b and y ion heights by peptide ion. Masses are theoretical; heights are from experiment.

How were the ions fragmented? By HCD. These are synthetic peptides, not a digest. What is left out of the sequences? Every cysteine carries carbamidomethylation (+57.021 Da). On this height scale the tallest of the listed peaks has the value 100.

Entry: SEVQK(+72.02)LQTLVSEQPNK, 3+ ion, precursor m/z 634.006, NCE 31
147.113,42 [y(1)]
217.082,65 [b(2)]
261.156,10 [y(2)]
308.158,4 [y(5)²⁺]
316.150,51 [b(3)]
322.666,2 [b(5)²⁺]
358.208,100 [y(3)]
444.209,9 [b(4)]
486.267,9 [y(4)]
493.761,14 [b(8)²⁺]
508.275,1 [y(9)²⁺]
572.304,5 [y(10)²⁺]
615.310,34 [y(5)]
644.325,26 [b(5)]
702.342,71 [y(6)]
757.409,10 [b(6)]
792.933,2 [y(13)²⁺]
801.410,63 [y(7)]
885.468,5 [b(7)]
914.494,14 [y(8)]
986.515,9 [b(8)]
1015.542,18 [y(9)]
1099.599,1 [b(9)]
1143.600,6 [y(10)]
1256.684,2 [y(11)]

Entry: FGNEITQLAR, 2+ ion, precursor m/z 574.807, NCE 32
175.119,20 [y(1)]
205.097,24 [b(2)]
246.156,17 [y(2)]
294.677,2 [y(5)²⁺]
319.140,25 [b(3)]
351.219,1 [y(6)²⁺]
359.240,14 [y(3)]
448.183,20 [b(4)]
472.762,1 [y(8)²⁺]
487.299,21 [y(4)]
501.272,1 [y(9)²⁺]
561.267,4 [b(5)]
588.346,100 [y(5)]
662.314,1 [b(6)]
701.430,59 [y(6)]
790.373,1 [b(7)]
830.473,24 [y(7)]
903.457,1 [b(8)]
944.516,13 [y(8)]
974.494,1 [b(9)]
1001.537,27 [y(9)]

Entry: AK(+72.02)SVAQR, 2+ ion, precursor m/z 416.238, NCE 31
175.119,42 [y(1)]
237.145,1 [y(4)²⁺]
272.160,27 [b(2)]
303.178,6 [y(2)]
329.182,2 [b(6)²⁺]
359.193,7 [b(3)]
374.215,12 [y(3)]
380.719,13 [y(6)²⁺]
458.261,3 [b(4)]
473.283,14 [y(4)]
529.298,1 [b(5)]
560.315,100 [y(5)]
760.431,4 [y(6)]

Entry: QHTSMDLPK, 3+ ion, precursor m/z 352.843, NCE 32
122.586,1 [y(2)²⁺]
147.113,55 [y(1)]
179.128,1 [y(3)²⁺]
227.606,2 [b(4)²⁺]
244.166,100 [y(2)]
266.125,11 [b(2)]
345.678,2 [y(6)²⁺]
350.640,1 [b(6)²⁺]
357.250,27 [y(3)]
367.172,4 [b(3)]
454.204,13 [b(4)]
472.277,36 [y(4)]
585.245,1 [b(5)]
690.349,2 [y(6)]
700.272,3 [b(6)]
791.397,3 [y(7)]

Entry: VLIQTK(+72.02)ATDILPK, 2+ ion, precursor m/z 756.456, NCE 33
147.113,20 [y(1)]
213.160,96 [b(2)]
244.166,100 [y(2)]
326.244,9 [b(3)]
357.250,20 [y(3)]
454.302,4 [b(4)]
470.334,11 [y(4)]
529.808,3 [y(9)²⁺]
585.361,2 [y(5)]
686.408,15 [y(6)]
757.445,26 [y(7)]
957.562,20 [y(8)]
1058.609,48 [y(9)]
1186.668,20 [y(10)]
1299.752,11 [y(11)]

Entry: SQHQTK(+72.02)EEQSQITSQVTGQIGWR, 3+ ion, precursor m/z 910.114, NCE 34
175.119,32 [y(1)]
216.098,28 [b(2)]
353.157,14 [b(3)]
361.198,7 [y(2)]
418.220,35 [y(3)]
481.215,12 [b(4)]
520.736,14 [b(8)²⁺]
531.304,17 [y(4)]
582.263,15 [b(5)]
584.765,18 [b(9)²⁺]
628.281,14 [b(10)²⁺]
659.362,11 [y(5)]
692.310,10 [b(11)²⁺]
716.384,44 [y(6)]
748.852,11 [b(12)²⁺]
782.379,25 [b(6)]
799.376,5 [b(13)²⁺]
817.432,100 [y(7)]
911.422,28 [b(7)]
916.500,61 [y(8)]
1040.464,26 [b(8)]
1044.558,32 [y(9)]
1131.591,55 [y(10)]
1168.523,23 [b(9)]
1232.638,94 [y(11)]
1255.555,15 [b(10)]
1345.722,22 [y(12)]
1383.614,13 [b(11)]
1473.781,5 [y(13)]
1496.698,5 [b(12)]
1560.813,4 [y(14)]

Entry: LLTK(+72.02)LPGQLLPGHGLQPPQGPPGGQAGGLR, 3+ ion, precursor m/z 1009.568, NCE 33
175.119,17 [y(1)]
227.175,29 [b(2)]
328.223,11 [b(3)]
528.339,20 [b(4)]
596.315,9 [y(13)²⁺]
641.423,9 [b(5)]
644.841,43 [y(14)²⁺]
812.437,10 [y(9)]
909.490,19 [y(10)]
939.490,29 [y(20)²⁺]
966.512,25 [y(11)]
996.032,12 [y(21)²⁺]
1191.623,19 [y(13)]
1193.641,47 [y(25)²⁺]
1250.183,10 [y(26)²⁺]
1288.676,100 [y(14)]
1586.840,16 [y(17)]
1877.973,26 [y(20)]

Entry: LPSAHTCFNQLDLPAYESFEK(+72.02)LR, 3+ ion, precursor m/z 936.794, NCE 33
175.119,39 [y(1)]
211.144,11 [b(2)]
288.203,6 [y(2)]
304.164,9 [b(6)²⁺]
488.319,8 [y(3)]
506.272,6 [b(5)]
607.320,4 [b(6)]
617.362,6 [y(4)]
656.333,7 [y(10)²⁺]
764.430,12 [y(5)]
851.462,24 [y(6)]
980.505,23 [y(7)]
1143.568,29 [y(8)]
1214.605,21 [y(9)]
1311.658,100 [y(10)]
1424.742,10 [y(11)]
1539.769,10 [y(12)]

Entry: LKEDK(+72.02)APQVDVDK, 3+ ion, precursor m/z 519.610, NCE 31
147.113,41 [y(1)]
181.108,2 [y(3)²⁺]
242.186,11 [b(2)]
262.140,29 [y(2)]
361.208,23 [y(3)]
371.229,2 [b(3)]
379.208,6 [b(6)²⁺]
400.711,100 [y(7)²⁺]
427.735,3 [b(7)²⁺]
436.230,3 [y(8)²⁺]
476.235,31 [y(4)]
486.256,4 [b(4)]
491.764,6 [b(8)²⁺]
541.298,2 [b(9)²⁺]
575.304,55 [y(5)]
648.346,5 [b(11)²⁺]
658.322,1 [y(11)²⁺]
686.372,39 [b(5)]
703.362,16 [y(6)]
722.370,2 [y(12)²⁺]
757.409,31 [b(6)]
800.415,65 [y(7)]
854.462,4 [b(7)]
871.452,8 [y(8)]
982.520,4 [b(8)]

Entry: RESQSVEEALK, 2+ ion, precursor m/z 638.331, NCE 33
147.113,56 [y(1)]
260.197,33 [y(2)]
286.151,3 [b(2)]
294.640,2 [b(5)²⁺]
331.234,19 [y(3)]
344.175,4 [b(6)²⁺]
373.183,1 [b(3)]
408.696,13 [b(7)²⁺]
460.277,13 [y(4)]
473.217,17 [b(8)²⁺]
501.242,6 [b(4)]
508.736,5 [b(9)²⁺]
560.280,1 [y(10)²⁺]
588.274,11 [b(5)]
589.319,5 [y(5)]
687.342,33 [b(6)]
775.420,2 [y(7)]
816.385,48 [b(7)]
945.427,75 [b(8)]
990.510,3 [y(9)]
1016.464,100 [b(9)]
1119.553,2 [y(10)]
1129.548,57 [b(10)]

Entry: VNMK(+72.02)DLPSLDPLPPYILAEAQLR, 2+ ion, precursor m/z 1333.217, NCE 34
175.119,90 [y(1)]
214.119,46 [b(2)]
288.203,44 [y(2)]
487.299,33 [y(4)]
660.302,22 [b(5)]
687.378,18 [y(6)]
800.462,25 [y(7)]
1173.663,18 [y(10)]
1270.715,97 [y(11)]
1480.852,100 [y(13)]
1893.048,33 [y(17)]

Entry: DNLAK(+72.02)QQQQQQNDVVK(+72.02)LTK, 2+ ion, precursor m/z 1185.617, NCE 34
147.113,24 [y(1)]
230.077,80 [b(2)]
248.160,44 [y(2)]
343.161,73 [b(3)]
361.245,38 [y(3)]
414.198,46 [b(4)]
561.361,100 [y(4)]
614.314,33 [b(5)]
660.429,35 [y(5)]
759.497,32 [y(6)]
988.567,29 [y(8)]
1116.626,25 [y(9)]
1372.743,19 [y(11)]

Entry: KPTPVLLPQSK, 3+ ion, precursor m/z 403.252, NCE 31
147.113,20 [y(1)]
226.155,11 [b(2)]
230.132,18 [y(4)²⁺]
234.145,19 [y(2)]
318.708,2 [b(6)²⁺]
327.203,5 [b(3)]
362.203,5 [y(3)]
392.750,1 [y(7)²⁺]
441.276,1 [y(8)²⁺]
459.256,100 [y(4)]
523.324,46 [b(5)]
531.321,6 [b(10)²⁺]
572.340,23 [y(5)]
636.408,76 [b(6)]
685.424,8 [y(6)]
749.492,5 [b(7)]
784.493,1 [y(7)]